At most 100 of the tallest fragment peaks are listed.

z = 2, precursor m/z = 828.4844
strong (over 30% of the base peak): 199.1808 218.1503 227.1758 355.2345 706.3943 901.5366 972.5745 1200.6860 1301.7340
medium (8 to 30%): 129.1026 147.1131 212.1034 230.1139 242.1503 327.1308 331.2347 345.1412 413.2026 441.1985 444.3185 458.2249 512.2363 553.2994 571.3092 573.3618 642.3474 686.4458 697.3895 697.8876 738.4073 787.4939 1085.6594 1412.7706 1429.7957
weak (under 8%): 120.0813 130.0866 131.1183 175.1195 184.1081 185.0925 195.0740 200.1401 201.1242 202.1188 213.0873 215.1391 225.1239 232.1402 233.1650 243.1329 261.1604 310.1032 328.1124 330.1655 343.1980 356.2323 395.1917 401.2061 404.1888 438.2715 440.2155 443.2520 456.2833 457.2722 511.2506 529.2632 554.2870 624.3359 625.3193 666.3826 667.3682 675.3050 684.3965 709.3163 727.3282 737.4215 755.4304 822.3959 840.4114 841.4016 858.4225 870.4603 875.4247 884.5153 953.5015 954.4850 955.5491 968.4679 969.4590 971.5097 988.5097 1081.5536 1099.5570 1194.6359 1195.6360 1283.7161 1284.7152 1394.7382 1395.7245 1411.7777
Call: LIQTDLANTLELIAK - 99%
Mods: none
Monoisotopic mass: 1654.9505 Da
Mass error: +2.2 ppm
Cleavages seen: 13 of 14
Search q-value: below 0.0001
Marked peaks: 129.1026 [y1-H2O], 130.0866 [y1-NH3], 147.1131 [y1], 199.1808 [a2], 200.1401 [y2-H2O], 201.1242 [y2-NH3], 202.1188 [QT-CO internal], 212.1034 [QT-H2O internal], 215.1391 [TL internal], 218.1503 [y2], 225.1239 [LE-H2O internal], 227.1758 [b2], 230.1139 [QT internal], 242.1503 [IQ internal], 243.1329 [LE internal], 327.1308 [QTD-H2O internal], 330.1655 [TDL internal], 331.2347 [y3], 343.1980 [IQT internal], 345.1412 [QTD internal], 355.2345 [b3], 356.2323 [b3 M+1], 401.2061 [TDLA internal], 438.2715 [b4-H2O], 444.3185 [y4], 456.2833 [b4], 457.2722 [TLEL internal], 458.2249 [IQTD internal], 553.2994 [b5-H2O], 554.2870 [b5-NH3], 571.3092 [b5], 573.3618 [y5], 666.3826 [b6-H2O], 667.3682 [b6-NH3], 684.3965 [b6], 686.4458 [y6], 706.3943 [y13-H2O++], 737.4215 [b7-H2O], 738.4073 [b7-NH3], 755.4304 [b7], 787.4939 [y7], 884.5153 [y8-NH3], 901.5366 [y8], 953.5015 [b9-NH3], 955.5491 [y9-NH3], 972.5745 [y9], 1085.6594 [y10], 1194.6359 [b11-H2O], 1195.6360 [b11-H2O M+1], 1200.6860 [y11], 1283.7161 [y12-H2O], 1284.7152 [y12-NH3], 1301.7340 [y12], 1411.7777 [y13-H2O], 1412.7706 [y13-NH3], 1429.7957 [y13]

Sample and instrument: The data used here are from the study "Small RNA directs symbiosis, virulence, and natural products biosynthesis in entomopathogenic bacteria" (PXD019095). Species of origin: Photorhabdus laumondii. The peptides come from proteins digested with trypsin. Instrument used: Q Exactive.